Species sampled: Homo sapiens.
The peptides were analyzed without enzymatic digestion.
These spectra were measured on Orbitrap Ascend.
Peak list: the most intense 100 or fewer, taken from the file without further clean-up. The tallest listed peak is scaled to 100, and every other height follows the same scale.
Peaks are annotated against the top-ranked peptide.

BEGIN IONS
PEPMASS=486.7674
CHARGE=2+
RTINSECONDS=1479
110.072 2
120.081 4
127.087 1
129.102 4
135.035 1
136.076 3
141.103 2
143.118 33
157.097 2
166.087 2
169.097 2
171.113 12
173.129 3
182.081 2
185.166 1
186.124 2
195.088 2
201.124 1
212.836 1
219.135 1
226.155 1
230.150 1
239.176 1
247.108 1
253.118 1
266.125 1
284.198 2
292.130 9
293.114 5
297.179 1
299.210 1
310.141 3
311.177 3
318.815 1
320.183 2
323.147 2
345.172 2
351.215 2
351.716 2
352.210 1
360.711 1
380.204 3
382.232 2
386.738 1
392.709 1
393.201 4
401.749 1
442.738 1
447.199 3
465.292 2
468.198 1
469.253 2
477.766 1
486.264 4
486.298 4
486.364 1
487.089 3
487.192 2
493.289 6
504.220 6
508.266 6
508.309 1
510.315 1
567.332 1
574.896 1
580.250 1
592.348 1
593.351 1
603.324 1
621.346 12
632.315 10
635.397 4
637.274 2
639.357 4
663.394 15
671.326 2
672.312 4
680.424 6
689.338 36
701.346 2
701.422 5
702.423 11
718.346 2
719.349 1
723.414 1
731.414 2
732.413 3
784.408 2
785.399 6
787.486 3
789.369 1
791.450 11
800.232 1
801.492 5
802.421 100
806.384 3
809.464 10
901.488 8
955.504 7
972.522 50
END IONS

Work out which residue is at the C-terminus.
Tyrosine (Y).

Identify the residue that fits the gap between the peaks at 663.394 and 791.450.
Gap of 128.056 observed, consistent with residue mass 128.059 for glutamine (Q).

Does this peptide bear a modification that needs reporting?
Nope.

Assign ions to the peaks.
[(182.081, "y1 +Y"), (310.141, "y2 +Q"), (447.199, "y3 +H"), (504.220, "y4 +G"), (632.315, "y5 +K"), (689.338, "y6 +G"), (345.172, "y6++"), (802.421, "y7 +L"), (901.488, "y8 +V"), (171.113, "b2 +AV"), (284.198, "b3 +L"), (663.394, "b7"), (791.450, "b8 +Q"), (292.130, "y2-H2O"), (293.114, "y2-NH3"), (672.312, "y6-NH3"), (785.399, "y7-NH3"), (393.201, "y7-NH3++"), (442.738, "y8-NH3++"), (226.155, "b5-H2O++"), (143.118, "a2"), (635.397, "a7"), (477.766, "precursor-H2O++"), (972.522, "precursor"), (186.124, "internal GK"), (195.088, "internal GH"), (266.125, "internal HQ"), (299.210, "internal LGK"), (323.147, "internal GHQ"), (380.204, "internal GKGH"), (110.072, "imm. H"), (136.076, "imm. Y")]

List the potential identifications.
AVLGKGHQY
Confidence in the match: 0.99